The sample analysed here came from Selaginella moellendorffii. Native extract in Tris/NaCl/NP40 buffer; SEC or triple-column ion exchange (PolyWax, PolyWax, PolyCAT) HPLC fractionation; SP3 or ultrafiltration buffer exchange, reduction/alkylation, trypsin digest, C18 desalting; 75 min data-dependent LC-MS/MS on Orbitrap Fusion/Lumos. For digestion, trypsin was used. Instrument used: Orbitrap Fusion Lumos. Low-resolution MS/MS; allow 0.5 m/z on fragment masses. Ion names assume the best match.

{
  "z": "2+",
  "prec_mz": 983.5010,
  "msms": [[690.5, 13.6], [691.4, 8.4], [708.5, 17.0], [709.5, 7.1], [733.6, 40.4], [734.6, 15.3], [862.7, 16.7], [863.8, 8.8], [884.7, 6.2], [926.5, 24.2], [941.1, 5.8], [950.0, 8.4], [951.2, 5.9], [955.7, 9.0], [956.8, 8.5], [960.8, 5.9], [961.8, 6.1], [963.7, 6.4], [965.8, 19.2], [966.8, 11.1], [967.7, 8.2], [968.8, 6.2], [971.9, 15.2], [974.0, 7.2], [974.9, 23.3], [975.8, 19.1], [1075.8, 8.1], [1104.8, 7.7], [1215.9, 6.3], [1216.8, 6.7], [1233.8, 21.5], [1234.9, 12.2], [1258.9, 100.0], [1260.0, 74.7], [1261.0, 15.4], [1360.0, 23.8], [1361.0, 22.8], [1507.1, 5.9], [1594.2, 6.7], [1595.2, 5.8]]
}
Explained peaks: 1258.9 is y12+ | 1260.0 is y12+ isotope | 733.6 is y7+ | 926.5 is y17++ | 1360.0 is y13+ | 974.9 is precursor-H2O++ | 1361.0 is y13+ isotope | 1233.8 is b11+ | 975.8 is y9+ | 708.5 is b6+ | 862.7 is y8+ | 734.6 is y7+ isotope | 690.5 is b6-H2O+ | 1234.9 is b11+ isotope | 863.8 is y8+ isotope | 1104.8 is b10+ | 709.5 is b6+ isotope | 1216.8 is b11-NH3+ | 1594.2 is y15+ | 963.7 is a9+ | 1215.9 is b11-H2O+ | 1507.1 is y14+ | 1595.2 is y15+ isotope
Proposed sequence: DKESFTPSVIEPSFGIGR
Reliability: confident, 99%
Next best: none in contention
Precursor mass error: +1.6 ppm
Intensity explained: 76%
Cleavages seen: 8 of 17
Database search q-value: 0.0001
Measured neutral mass: 1964.987 Da
Order not fixed by the main ion series: K2-E3, P7-V9, P12-R18